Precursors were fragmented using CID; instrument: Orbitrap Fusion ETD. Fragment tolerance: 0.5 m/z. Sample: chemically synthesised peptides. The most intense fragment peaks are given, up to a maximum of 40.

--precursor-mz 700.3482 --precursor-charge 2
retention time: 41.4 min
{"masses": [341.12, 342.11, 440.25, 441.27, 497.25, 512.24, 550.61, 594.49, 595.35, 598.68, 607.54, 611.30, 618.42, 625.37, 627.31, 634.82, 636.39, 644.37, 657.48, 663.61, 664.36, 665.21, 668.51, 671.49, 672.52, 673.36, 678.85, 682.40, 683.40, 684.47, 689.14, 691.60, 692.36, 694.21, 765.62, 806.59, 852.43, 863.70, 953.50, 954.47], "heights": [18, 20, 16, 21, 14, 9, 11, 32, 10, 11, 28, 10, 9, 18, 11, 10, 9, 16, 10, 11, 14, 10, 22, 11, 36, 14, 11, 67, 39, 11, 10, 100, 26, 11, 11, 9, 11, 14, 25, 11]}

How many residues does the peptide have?
12 residues long.

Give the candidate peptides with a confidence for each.
1. ADIM[Oxidation]TNLQDIIH (high)

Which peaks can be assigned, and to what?
497.25 -> y4, 607.54 -> y10++, 625.37 -> y5, 691.60 -> precursor-H2O++, 852.43 -> y7, 953.50 -> y8, 954.47 -> y8 13C

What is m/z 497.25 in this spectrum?
What appears at m/z 497.25 is y4, namely the last 4 residues (DIIH), charge 1+.

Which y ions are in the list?
y4, y5, y7, y8 and y10.